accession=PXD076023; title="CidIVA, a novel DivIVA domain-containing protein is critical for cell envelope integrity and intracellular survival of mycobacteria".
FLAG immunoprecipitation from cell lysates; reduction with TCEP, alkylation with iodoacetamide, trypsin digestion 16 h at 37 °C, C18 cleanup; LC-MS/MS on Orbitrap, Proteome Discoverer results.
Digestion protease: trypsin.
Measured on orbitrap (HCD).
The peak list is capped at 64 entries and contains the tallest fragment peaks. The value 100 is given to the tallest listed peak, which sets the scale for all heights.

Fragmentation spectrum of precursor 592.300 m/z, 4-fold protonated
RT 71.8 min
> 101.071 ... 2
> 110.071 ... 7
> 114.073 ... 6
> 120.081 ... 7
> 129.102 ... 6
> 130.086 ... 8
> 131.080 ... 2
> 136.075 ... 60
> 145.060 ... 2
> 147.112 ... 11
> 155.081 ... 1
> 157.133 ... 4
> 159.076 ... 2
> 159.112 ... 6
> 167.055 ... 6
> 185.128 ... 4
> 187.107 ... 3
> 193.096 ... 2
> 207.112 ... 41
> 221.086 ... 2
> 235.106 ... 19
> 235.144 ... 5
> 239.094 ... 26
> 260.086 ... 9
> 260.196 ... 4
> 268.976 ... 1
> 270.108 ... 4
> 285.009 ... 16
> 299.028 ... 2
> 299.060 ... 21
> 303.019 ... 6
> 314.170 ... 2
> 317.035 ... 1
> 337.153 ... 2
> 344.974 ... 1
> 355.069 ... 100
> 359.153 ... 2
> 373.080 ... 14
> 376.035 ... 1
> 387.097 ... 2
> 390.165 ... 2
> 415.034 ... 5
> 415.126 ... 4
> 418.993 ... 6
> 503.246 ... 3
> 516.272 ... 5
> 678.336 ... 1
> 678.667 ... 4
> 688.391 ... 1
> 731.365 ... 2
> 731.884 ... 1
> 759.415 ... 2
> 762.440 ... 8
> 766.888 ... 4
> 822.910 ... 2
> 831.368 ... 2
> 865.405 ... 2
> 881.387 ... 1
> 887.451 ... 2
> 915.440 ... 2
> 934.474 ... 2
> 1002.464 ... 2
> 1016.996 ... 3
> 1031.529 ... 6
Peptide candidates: {"AYVSGDLQAHGVHPGDPYELLK": "90%"}
PTMs: none | Elemental formula: C107H160N28O33 | Monoisotopic mass: 2365.1703 Da | Explained intensity: 43% | Backbone bonds with an ion: 10 of 21 | Stretches of unproven order: A1-Y2, S4-D6, L7-Q8, H10-H13, G15-D16, P17-L20
Fragment ions: y1 at 147.11, y2 at 260.20, y6 at 762.44, y8 at 934.47, y9 at 1031.53, y9^2+ at 516.27, y13^2+ at 731.37, y14^2+ at 766.89, y16^2+ at 887.45, y19^2+ at 1017.00, y19^3+ at 678.34, b2 at 235.11, y1-18 at 129.10, y1-17 at 130.09, a2 at 207.11, internal SGD at 260.09, internal PGD at 270.11, internal VSGD at 359.15, internal PYE at 390.17, internal PYEL at 503.25, imm. Q at 101.07, imm. H at 110.07, imm. Y at 136.08